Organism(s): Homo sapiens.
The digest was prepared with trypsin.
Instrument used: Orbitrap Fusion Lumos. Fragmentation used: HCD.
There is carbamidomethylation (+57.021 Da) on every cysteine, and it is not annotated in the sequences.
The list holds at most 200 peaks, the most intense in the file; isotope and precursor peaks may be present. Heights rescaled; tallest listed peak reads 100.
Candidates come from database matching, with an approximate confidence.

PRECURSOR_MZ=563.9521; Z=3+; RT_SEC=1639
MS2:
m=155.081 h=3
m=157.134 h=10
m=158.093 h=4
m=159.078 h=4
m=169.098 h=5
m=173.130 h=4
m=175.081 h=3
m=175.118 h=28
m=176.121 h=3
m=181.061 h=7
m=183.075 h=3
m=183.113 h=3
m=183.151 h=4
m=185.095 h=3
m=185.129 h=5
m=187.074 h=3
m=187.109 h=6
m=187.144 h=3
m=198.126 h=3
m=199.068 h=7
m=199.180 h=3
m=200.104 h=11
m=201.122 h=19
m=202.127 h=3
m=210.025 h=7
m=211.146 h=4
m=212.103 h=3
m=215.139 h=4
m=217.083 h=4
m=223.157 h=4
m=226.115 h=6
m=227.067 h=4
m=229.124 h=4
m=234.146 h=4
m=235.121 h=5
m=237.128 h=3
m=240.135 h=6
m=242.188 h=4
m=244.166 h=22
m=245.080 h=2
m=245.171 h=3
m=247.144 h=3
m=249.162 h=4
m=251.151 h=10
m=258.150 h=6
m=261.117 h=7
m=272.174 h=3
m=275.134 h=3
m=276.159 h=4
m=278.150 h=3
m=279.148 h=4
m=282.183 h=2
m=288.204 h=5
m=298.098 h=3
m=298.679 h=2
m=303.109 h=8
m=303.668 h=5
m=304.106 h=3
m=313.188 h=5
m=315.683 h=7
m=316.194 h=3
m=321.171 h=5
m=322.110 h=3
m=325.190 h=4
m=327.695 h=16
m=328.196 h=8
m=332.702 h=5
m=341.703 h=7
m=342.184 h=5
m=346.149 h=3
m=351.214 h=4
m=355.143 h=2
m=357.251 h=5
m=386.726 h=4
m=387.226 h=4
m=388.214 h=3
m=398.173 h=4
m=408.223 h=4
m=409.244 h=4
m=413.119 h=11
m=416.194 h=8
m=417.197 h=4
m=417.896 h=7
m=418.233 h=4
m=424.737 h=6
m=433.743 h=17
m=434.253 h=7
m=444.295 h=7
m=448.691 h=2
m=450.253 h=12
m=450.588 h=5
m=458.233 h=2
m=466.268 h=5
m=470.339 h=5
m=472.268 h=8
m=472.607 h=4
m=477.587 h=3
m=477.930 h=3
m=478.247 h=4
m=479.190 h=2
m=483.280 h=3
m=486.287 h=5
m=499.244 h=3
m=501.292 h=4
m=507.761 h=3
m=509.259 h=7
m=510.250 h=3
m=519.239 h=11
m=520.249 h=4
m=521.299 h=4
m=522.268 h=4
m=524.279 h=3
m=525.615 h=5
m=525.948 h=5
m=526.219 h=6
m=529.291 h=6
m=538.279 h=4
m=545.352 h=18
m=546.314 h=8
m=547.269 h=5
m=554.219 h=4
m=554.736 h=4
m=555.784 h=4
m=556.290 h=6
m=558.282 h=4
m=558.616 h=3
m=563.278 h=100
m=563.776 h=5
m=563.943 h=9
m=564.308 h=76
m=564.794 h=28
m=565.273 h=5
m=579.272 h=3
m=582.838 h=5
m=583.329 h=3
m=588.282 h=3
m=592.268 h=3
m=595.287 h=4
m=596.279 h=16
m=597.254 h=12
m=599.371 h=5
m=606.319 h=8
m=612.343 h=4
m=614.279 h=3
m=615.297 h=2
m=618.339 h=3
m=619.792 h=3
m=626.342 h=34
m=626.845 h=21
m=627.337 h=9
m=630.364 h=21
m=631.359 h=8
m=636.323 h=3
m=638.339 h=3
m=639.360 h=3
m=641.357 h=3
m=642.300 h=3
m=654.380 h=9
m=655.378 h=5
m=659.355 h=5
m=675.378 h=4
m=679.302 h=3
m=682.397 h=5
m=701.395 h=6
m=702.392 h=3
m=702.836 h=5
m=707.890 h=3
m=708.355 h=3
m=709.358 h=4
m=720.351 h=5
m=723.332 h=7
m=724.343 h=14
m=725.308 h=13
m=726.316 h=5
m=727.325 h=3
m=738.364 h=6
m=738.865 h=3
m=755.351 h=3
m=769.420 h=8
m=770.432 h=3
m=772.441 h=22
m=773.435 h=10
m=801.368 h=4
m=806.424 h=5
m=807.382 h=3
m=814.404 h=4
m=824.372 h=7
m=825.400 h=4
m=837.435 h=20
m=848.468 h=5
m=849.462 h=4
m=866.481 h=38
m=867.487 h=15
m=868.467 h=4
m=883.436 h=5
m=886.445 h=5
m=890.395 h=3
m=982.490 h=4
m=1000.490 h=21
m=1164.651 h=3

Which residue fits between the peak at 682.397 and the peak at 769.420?
The interval measures 87.023 and matches serine (S), residue mass 87.032.

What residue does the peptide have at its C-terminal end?
Arginine (R)

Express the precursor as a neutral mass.
The neutral mass is 1688.834 Da, from (m/z − 1.00728) × 3.

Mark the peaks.
y1 +R = 175.118, y4 +VVA = 444.295, y6 +HT = 682.397, y6(2+) = 341.703, y7 +S = 769.420, y8 +P = 866.481, y8(2+) = 433.743, y9(2+) +V = 483.280, y11 +AQ = 1164.651, y11(2+) = 582.838, y12(2+) +L = 639.360, y13(2+) +H = 707.890, y13(3+) = 472.268, b3 +DCH = 413.119, b5 +LA = 597.254, b6 +Q = 725.308, b7 +V = 824.372, y1-NH3 = 158.093, y2-NH3 = 229.124, y6-H2O(2+) = 332.702, y8-H2O = 848.468, y8-H2O(2+) = 424.737, y12-H2O(2+) = 630.364, parent-NH3(3+) = 558.282, internal LAQ = 313.188, internal PSHTV = 522.268, y1+i = 176.121, y13(3+)+i = 472.607, parent-NH3(3+)+i = 558.616, b6+i = 726.316, b6+2i = 727.325, y8+i = 867.487

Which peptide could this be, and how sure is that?
DCHLAQVPSHTVVAR (confidence 99%)